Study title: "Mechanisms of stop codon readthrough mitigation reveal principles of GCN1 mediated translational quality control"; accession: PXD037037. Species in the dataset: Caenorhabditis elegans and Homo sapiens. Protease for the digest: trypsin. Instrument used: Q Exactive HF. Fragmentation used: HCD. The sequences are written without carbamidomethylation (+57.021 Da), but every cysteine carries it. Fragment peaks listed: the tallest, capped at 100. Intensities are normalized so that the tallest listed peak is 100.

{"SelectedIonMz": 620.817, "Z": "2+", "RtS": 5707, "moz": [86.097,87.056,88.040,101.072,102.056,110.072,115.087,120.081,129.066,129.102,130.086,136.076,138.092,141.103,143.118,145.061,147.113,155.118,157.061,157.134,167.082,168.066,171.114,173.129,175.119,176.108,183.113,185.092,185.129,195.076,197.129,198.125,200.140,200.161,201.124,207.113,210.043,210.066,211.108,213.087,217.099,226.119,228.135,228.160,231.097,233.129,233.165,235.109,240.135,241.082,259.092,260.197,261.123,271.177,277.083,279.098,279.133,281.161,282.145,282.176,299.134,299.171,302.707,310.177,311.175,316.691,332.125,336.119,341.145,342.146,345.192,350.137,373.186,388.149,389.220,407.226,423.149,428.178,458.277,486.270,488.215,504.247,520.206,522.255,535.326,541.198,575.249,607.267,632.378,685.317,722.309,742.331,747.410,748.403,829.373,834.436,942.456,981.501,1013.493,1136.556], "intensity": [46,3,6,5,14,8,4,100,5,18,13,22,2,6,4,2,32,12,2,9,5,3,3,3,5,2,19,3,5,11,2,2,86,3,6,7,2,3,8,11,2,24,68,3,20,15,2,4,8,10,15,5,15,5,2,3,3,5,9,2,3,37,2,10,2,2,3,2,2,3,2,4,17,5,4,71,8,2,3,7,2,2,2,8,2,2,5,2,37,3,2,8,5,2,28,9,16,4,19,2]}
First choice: NLAISGYDPYK (99%)
Modifications: none | Chemical formula: C57H85N13O18 | Calculated mass: 1239.6136 Da | Bonds covered: 8 of 10 | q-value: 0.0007 | Protein: V-type proton ATPase subunit S1 (vha-19, Q9TYW1) | Location: 309-319 | Organism: Caenorhabditis elegans | Cleavage: one end was not made by the enzyme | Order taken from the database: N1-L2, S5-G6
Fragment ions:
y1: 147.113
y2: 310.177
y3: 407.226
y4: 522.255
y5: 685.317
y7: 829.373
y8: 942.456
y9: 1013.493
b2: 228.135
b3: 299.171
y1-H2O: 129.102
y1-NH3: 130.086
y3-H2O: 389.220
y4-H2O: 504.247
b2-NH3: 211.108
b3-H2O: 281.161
b3-NH3: 282.145
a1: 87.056
a2: 200.140
a3: 271.177
int(SG): 145.061
int(LA-CO): 157.134
int(IS-CO): 173.129
int(IS-H2O): 183.113
int(DP-CO): 185.092
int(LA): 185.129
int(IS): 201.124
int(DP): 213.087
int(PY-CO): 233.129
int(PY): 261.123
int(YD): 279.098
int(GYD): 336.119
int(SGYD): 423.149
immonium L/I: 86.097
immonium D: 88.040
immonium Y: 136.076